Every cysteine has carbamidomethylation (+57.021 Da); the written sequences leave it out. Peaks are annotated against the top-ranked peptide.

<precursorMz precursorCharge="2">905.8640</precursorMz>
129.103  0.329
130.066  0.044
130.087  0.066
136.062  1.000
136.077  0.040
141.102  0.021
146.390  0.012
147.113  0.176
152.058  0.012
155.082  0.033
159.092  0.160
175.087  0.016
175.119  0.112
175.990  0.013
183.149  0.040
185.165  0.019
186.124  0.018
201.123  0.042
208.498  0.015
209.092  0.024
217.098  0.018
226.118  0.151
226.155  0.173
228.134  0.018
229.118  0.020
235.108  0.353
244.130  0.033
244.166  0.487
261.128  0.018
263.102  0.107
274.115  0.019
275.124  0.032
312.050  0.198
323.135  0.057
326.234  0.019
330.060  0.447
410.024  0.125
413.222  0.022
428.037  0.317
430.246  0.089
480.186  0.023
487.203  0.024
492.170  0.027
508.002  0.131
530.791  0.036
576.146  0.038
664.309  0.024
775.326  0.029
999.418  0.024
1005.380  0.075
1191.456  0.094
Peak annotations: 147.113: y1, 244.166: y2, 430.246: y3, 775.326: y6, 1005.380: y8, 1191.456: y9, 263.102: b2, 492.170: b4, 129.103: y1-H2O, 130.087: y1-NH3, 226.155: y2-H2O, 413.222: y3-NH3, 235.108: a2, 159.092: imm. W
Likeliest peptide: DFNDKWDDDDDWPK, very high, 99%
Modified residues: none | Elemental formula: C80H103N19O30 | Mass error: +0.9 ppm | Bond coverage: 8 of 13 | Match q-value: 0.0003 | Stretches of unproven order: D1-F2, N3-D4

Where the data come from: The protease here was trypsin.